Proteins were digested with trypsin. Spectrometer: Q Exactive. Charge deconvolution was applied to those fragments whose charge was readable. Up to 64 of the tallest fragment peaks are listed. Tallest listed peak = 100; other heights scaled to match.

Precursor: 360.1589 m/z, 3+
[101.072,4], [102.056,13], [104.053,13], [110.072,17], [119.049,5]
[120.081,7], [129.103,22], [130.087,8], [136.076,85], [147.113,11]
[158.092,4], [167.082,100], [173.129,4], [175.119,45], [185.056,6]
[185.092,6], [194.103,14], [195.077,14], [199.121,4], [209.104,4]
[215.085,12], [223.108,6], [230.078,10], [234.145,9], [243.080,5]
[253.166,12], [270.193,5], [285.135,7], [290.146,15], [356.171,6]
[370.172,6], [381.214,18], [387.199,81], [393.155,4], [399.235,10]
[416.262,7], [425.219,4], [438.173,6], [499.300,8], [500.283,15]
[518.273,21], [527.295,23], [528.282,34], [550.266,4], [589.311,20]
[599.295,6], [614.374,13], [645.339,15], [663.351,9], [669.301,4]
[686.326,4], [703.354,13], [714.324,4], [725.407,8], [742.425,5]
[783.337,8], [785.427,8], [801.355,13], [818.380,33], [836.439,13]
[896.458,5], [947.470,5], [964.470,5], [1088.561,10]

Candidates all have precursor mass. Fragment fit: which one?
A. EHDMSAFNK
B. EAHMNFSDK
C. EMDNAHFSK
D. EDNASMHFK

Answer: C
Matched b and y ions stand at 1 for A, 1 for B, 7 for C and 2 for D.

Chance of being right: 99%
Interpreted peaks: 102.056 is a1, 104.053 is imm M, 110.072 is imm H, 120.081 is imm F, 129.103 is y1-H2O, 130.087 is y1-NH3, 147.113 is y1, 234.145 is y2, 243.080 is b2-H2O, 356.171 is AHF internal, 381.214 is y3, 438.173 is DNAH internal, 518.273 is y4, 589.311 is y5, 686.326 is y6-NH3, 703.354 is y6, 801.355 is y7-NH3, 818.380 is y7